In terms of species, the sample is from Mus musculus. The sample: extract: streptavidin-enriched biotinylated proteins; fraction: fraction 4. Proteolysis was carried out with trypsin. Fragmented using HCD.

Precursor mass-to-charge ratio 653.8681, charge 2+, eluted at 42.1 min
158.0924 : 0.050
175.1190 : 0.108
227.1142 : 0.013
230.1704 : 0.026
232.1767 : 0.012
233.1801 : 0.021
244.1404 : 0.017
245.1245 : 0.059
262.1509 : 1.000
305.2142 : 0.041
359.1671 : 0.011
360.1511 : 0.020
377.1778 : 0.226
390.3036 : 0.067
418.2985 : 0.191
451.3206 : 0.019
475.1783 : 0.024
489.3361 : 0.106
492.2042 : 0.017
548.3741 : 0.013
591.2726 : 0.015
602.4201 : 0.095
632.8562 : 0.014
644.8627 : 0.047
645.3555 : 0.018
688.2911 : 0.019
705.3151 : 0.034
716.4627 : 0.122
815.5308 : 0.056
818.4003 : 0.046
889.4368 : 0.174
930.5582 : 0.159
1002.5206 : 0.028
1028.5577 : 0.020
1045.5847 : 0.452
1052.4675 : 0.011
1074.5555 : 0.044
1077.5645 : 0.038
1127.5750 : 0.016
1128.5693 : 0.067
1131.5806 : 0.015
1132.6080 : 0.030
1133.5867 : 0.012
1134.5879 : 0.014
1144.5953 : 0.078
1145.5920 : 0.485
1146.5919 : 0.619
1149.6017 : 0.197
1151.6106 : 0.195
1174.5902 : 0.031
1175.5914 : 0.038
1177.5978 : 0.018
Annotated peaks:
y1 +R	175.12
y2 +S	262.15
y3 +D	377.18
y4 +D	492.20
y5 +V	591.27
y6 +N	705.32
y7 +L	818.40
y8 +A	889.44
b1 +[TMTpro]-I	418.30
b2 +A	489.34
b3 +L	602.42
b4 +N	716.46
b5 +V	815.53
b6 +D	930.56
b7 +D	1045.58
b8 +S	1132.61
y1-NH3	158.09
y2-H2O	244.14
y2-NH3	245.12
y3-H2O	359.17
y3-NH3	360.15
y4-NH3	475.18
y6-NH3	688.29
b7-NH3	1028.56
a1	390.30
precursor-H2O^2	644.86
precursor-NH3^2	645.36
cleaved tag	305.21
Hits:
#1 [TMTpro]-IALNVDDSR, 0.99
Mass error: +0.3 ppm | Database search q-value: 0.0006 | Neutral mass: 1305.722 Da | Termini: one end was not made by the enzyme | Order taken from the database: none